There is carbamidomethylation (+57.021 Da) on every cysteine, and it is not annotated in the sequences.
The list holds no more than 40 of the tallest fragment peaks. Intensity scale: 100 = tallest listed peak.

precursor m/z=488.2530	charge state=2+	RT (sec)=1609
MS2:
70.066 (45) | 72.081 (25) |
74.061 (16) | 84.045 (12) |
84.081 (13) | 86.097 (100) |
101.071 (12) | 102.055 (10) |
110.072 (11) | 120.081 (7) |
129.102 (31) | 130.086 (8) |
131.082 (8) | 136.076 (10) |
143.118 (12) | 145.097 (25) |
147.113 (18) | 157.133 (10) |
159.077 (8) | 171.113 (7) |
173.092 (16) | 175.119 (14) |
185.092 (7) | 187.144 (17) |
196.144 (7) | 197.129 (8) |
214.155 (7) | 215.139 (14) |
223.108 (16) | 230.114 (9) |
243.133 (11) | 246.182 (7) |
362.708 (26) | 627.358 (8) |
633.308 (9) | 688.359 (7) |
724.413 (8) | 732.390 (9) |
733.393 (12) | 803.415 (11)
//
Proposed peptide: TAGIIEEDK
How sure: confident, 99%
Chemical formula: C41H70N10O17
Mass error: -0.6 ppm
Explained intensity: 46%
Backbone bonds with an ion: 4 of 8
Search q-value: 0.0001
Protein's organism: Giardia intestinalis
Stretches of unproven order: T1-A2, I5-D8
Annotation: 74.061 a1; 84.045 immonium E-H2O; 84.081 immonium K-NH3; 86.097 immonium L/I; 102.055 immonium E; 129.102 y1-H2O; 130.086 y1-NH3; 145.097 a2; 147.113 y1; 173.092 b2; 230.114 b3; 633.308 y5; 803.415 y7

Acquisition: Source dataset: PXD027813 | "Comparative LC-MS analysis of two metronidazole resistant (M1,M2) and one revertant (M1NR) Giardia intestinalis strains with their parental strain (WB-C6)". The biological source of the sample is Giardia lamblia ATCC 50803. Proteomic comparison of two UV-mutagenesis-derived, in vitro selected metronidazole-resistant Giardia intestinalis lines (M1, M2) and a spontaneous sensitive revertant (M1NR) with their parental line WB-C6, to find changes underlying metronidazole resistance. Four replicates per line were grown without metronidazole; M1 was also grown with 20 µM metronidazole. Recorded for this sample: material: trophozoite cells; medium: TYI-S-33; strain: WB-C6; genotype: parental, metronidazole sensitive. The sample was digested using trypsin. The peptide ions were fragmented by HCD; the mass spectrometer was Q Exactive Plus.